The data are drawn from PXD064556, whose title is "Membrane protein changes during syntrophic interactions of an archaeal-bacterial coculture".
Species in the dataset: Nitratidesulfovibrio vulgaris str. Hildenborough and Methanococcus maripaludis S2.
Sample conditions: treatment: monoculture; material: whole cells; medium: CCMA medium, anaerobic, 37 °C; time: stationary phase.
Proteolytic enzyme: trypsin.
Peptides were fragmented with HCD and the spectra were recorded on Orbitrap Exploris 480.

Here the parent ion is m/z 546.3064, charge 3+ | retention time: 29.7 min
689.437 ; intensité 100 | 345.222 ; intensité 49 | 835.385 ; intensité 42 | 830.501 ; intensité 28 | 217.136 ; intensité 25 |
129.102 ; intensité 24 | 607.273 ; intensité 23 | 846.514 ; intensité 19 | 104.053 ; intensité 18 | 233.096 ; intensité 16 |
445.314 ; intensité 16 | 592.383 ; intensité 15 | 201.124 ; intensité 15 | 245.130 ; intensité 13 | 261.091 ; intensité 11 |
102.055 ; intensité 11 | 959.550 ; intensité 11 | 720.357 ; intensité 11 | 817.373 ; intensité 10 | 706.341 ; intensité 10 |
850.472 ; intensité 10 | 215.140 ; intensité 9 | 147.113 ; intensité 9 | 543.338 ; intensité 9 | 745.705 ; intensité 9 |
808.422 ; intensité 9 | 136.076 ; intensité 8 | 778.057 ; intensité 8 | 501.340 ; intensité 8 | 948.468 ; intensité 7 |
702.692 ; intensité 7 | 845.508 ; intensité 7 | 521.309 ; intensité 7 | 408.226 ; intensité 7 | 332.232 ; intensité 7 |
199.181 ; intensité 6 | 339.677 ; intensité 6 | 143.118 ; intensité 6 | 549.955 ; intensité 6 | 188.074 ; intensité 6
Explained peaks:
147.11,y1 +K
332.23,y3 +GK
445.31,y4 +L
592.38,y5 +F
689.44,y6 +P
345.22,y6^2+
706.34,b6
835.39,b7 +E
948.47,b8 +I
129.10,y1-18
817.37,b7-18
201.12,a2
245.13,int PF
102.06,immonium E
136.08,immonium Y
First choice: DLKEGYEIPFLGKK (confidence 99%)
Modified residues: none
Molecular formula: C77H121N17O22
Monoisotopic mass: 1635.8872 Da
Intensity explained: 54%
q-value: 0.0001
From protein: S-layer protein (TIGR01564 family) (MMP0569, Q6LZQ5)
Location: 223-236
Taxon: Methanococcus maripaludis
Observed mass: 1635.897 Da
Residues whose order the peaks leave open: D1-Y6, G12-K13